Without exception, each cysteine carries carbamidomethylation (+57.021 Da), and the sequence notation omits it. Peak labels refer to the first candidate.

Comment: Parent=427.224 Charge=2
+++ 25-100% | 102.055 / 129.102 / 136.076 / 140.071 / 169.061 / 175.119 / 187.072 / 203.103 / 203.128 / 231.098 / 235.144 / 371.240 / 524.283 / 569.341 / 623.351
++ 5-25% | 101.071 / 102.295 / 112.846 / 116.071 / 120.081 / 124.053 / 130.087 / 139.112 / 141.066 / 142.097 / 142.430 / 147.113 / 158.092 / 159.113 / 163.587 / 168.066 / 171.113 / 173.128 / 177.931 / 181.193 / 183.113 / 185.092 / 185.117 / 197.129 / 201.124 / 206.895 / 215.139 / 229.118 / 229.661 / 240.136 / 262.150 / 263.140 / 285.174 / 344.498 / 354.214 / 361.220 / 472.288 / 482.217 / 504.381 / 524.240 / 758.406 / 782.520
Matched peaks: 102.055 imm E; 136.076 imm Y; 158.092 y1-NH3; 175.119 y1; 203.103 a2; 231.098 b2; 361.220 y3; 524.283 y4; 623.351 y5
Putative IDs:
#1 TEVYSVR (confidence 0.95)
Mods: none
Theoretical neutral mass: 852.4341 Da
Share of listed intensity explained: 37%
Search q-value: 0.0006

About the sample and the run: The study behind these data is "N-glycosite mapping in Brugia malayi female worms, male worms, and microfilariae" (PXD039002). This sample is of Brugia malayi origin. The study maps N-linked glycosylation sites across the proteome of the filarial parasite Brugia malayi at three host stages: adult female worms, adult male worms and microfilariae. Tryptic peptides were deglycosylated with PNGase F in 18O water, either without enrichment (total) or after Fbs1-GYR enrichment of N-glycopeptides. Each stage sample was a pooled lysate analysed in technical triplicate. Conditions of this sample: material: whole worms; time: adult male; treatment: PNGase F deglycosylation in 18O water; extract: total tryptic peptides (no enrichment). Proteolysis was carried out with trypsin. Instrument: Q Exactive.